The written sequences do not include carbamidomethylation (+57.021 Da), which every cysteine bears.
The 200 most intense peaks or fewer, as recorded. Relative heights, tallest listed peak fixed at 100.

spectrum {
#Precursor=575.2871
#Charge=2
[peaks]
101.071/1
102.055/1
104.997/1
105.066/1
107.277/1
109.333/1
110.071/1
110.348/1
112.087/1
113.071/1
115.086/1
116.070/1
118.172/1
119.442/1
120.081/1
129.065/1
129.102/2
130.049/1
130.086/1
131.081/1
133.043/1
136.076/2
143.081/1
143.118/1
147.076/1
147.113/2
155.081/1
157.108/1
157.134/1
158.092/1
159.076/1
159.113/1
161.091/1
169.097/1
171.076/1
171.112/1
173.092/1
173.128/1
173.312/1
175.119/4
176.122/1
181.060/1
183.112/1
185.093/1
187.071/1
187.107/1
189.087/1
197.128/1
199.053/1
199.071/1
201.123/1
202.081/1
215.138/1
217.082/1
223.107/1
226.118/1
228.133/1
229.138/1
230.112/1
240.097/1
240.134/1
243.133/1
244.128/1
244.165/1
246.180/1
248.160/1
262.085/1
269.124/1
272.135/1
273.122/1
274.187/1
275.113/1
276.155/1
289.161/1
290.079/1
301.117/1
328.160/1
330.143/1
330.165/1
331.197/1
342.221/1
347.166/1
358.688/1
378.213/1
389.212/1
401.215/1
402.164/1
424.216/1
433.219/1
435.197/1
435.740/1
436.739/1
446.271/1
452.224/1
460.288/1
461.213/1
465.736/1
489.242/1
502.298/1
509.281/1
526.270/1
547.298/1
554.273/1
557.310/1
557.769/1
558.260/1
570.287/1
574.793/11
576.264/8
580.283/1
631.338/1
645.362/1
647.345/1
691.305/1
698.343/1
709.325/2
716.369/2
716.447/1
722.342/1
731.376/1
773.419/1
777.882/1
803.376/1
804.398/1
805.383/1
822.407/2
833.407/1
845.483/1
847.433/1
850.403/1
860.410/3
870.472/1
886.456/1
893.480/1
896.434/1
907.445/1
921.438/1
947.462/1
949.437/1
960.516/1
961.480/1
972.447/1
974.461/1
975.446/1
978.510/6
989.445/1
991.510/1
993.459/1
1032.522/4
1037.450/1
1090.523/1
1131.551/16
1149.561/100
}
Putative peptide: (+42.01)-ERIEQYNR [outside chance, 35%]
Neutral mass: 1148.560 Da
Matched peaks:
| m/z | ion |
|---|---|
| 101.071 | imm. Q |
| 102.055 | imm. E |
| 112.087 | imm. R-NH3 |
| 136.076 | imm. Y |
| 157.108 | y1-H2O |
| 158.092 | y1-NH3 |
| 175.119 | y1 |
| 176.122 | y1 isotope |
| 272.135 | y2-NH3 |
| 289.161 | y2 |
| 328.160 | b2 |
| 424.216 | b3-NH3 |
| 435.197 | y3-NH3 |
| 452.224 | y3 |
| 570.287 | b4 |
| 580.283 | y4 |
| 698.343 | b5 |
| 709.325 | y5 |
| 804.398 | y6-H2O |
| 805.383 | y6-NH3 |
| 822.407 | y6 |
| 947.462 | a7 |
| 961.480 | y7-NH3 |
| 975.446 | b7 |
| 978.510 | y7 |
| 1149.561 | prec |

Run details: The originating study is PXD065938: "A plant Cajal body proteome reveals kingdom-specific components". Species of origin: Nicotiana benthamiana. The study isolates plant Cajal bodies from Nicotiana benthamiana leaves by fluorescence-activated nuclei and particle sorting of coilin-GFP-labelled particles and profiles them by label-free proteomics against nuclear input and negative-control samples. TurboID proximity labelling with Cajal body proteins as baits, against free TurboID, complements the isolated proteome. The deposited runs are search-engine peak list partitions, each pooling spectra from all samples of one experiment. Sample details: material: leaf nuclear fractions and isolated Cajal bodies; extract: fluorescence-activated sorted nuclei and particles, crosslink reversed; method: label-free, Orbitrap Exploris 480, top20 HCD; pooled peak list. Enzyme used for proteolysis: trypsin. Fragment m/z values are singly charged equivalents where a charge could be assigned, and as recorded otherwise.